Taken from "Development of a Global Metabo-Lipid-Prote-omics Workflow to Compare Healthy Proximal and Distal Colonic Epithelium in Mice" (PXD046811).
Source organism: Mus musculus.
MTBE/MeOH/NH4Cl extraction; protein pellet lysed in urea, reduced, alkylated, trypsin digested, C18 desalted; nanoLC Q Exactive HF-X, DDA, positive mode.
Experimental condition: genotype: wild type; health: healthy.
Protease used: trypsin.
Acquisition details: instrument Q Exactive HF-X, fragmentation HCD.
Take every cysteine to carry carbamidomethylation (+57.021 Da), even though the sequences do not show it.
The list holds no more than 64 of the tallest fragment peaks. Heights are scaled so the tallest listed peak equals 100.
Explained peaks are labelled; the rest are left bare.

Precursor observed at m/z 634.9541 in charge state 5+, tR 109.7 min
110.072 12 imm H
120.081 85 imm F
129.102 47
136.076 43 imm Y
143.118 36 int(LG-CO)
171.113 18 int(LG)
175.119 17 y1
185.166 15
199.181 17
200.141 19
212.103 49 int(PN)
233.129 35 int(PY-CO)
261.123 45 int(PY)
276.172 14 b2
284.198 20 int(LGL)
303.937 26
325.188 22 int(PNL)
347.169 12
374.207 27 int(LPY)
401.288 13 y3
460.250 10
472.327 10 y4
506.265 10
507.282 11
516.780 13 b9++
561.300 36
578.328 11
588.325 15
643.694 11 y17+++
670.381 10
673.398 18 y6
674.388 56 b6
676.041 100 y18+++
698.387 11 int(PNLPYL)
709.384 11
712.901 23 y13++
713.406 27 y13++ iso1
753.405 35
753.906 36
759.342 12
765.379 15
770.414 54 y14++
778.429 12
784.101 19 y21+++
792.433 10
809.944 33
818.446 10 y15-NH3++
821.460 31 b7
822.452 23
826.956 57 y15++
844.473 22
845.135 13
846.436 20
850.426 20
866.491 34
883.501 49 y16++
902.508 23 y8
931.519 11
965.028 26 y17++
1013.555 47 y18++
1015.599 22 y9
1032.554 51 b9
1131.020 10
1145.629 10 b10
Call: FKLGLDFPNLPYLIDGSHKITQSNAILR
Probability: 0.99
Modified residues: none; Molecular formula: C147H232N38O40; Precursor error: +1.7 ppm; Order taken from the database: F1-K2, L3-D6, P8-N9, G16-K19, T21-Q22, S23-N24
Another precursor seems to contribute: AGKDLVSSLTSGLLTIGDR (3+), giving y3 347.169, y4 460.250, y5 561.300, y9 931.519